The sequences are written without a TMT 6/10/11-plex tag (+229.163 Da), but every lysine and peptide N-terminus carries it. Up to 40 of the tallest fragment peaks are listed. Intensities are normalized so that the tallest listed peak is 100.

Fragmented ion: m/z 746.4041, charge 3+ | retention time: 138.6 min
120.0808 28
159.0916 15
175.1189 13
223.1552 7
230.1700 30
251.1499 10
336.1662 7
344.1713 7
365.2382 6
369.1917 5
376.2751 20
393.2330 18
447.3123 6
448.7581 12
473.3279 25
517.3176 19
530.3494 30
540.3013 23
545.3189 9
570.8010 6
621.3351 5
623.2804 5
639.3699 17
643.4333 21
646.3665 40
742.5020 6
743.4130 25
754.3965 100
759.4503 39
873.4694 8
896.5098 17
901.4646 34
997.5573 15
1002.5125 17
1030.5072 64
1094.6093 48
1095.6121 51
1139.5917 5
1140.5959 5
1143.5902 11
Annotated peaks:
754.3965: b4
1030.5072: b6
1095.6121: y9 isotope
1094.6093: y9
646.3665: y5
759.4503: y6
901.4646: b5
230.1700: tag ion
120.0808: immonium F
540.3013: b2
393.2330: b1
896.5098: y7
1002.5125: a6
639.3699: b3
997.5573: y8
159.0916: immonium W
175.1189: y1
448.7581: y7++
1143.5902: b7
251.1499: HL internal
545.3189: y4
873.4694: a5
223.1552: HL-CO internal
344.1713: y2-NH3
336.1662: PTH internal
365.2382: a1
621.3351: PTHLTA internal
Putative peptide: YFVDFEIPTHLTALWR (very high)
Molecular formula: C106[13C]4H158N23[15N]O26
Theoretical neutral mass: 2236.1884 Da
Error: +0.9 ppm
Explained intensity: 78%
Bonds covered: 13 of 15
Protein match: Chloride intracellular channel Clic (Clic, Q9VY78)
Protein's organism: Drosophila melanogaster
Observed mass: 2236.190 Da
Order taken from the database: A13-W15

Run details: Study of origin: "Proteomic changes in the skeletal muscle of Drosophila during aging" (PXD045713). The biological material was derived from Drosophila melanogaster. Conditions of this sample: run type: fraction series; strain: w1118; material: thorax (skeletal muscle), male; mixed conditions: age 1 week and 8 weeks; fraction: 13. The digestion used trypsin. Precursors were fragmented using HCD; instrument: Orbitrap Fusion.